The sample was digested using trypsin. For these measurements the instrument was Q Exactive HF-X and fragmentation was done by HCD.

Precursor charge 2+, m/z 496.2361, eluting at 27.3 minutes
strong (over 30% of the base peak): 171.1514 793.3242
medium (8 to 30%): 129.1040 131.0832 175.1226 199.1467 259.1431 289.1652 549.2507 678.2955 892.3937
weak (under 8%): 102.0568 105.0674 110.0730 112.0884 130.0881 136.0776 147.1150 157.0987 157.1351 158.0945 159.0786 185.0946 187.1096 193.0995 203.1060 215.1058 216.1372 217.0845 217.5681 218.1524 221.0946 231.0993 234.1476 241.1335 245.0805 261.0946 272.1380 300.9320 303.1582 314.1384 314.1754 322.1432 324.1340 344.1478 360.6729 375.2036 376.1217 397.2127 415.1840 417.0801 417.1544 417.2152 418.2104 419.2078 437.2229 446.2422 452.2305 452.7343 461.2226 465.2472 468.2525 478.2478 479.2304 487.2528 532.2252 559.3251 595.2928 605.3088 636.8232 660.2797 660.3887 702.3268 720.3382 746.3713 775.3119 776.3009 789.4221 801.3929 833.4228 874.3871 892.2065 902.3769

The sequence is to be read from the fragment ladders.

Precursor m/z 496.2361 at 2+ works out to 990.458 Da neutral mass.

y series, read from the C-terminus, starting from water plus a proton (19.018):
y1 175.1226: +156.1048 = R
y2 289.1652: +114.0426 = N
y3 418.2104: +129.0452 = E
y4 549.2507: +131.0403 = M
y5 678.2955: +129.0448 = E
y6 793.3242: +115.0287 = D
y7 892.3937: +99.0695 = V
Step from the final y ion to the whole peptide (MH+): 99.07 = V

b series, read from the N-terminus, starting from a proton (1.007):
b2 199.1467: +198.1394 = a mass that would fit V + V
b3 314.1754: +115.0287 = D

The sequence assigned to this spectrum is VVDEMENR, and its computed mass is 990.444 Da.

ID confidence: 99%
Explained peaks: y1 (175.12); y2 (289.17); y3 (418.21); y4 (549.25); y5 (678.30); y6 (793.32); y7 (892.39); b2 (199.15); b3 (314.18); y1-NH3 (158.09); y2-NH3 (272.14); y4-NH3 (532.23); y5-H2O (660.28); y6-H2O (775.31); y6-NH3 (776.30); y7-H2O (874.39); a2 (171.15); internal VD-CO (187.11); internal VD (215.11); internal DE-CO (217.08); internal DE (245.08); internal EM (261.09); internal VDE (344.15); internal DEM (376.12); Imm-E (102.06); Imm-R-NH3 (112.09)
Probable co-eluting peptide: TTETIAAER/2 at m/z 496.26, with b2 (203.11); y3 (375.20); y4 (446.24); y5 (559.33); y7 (789.42)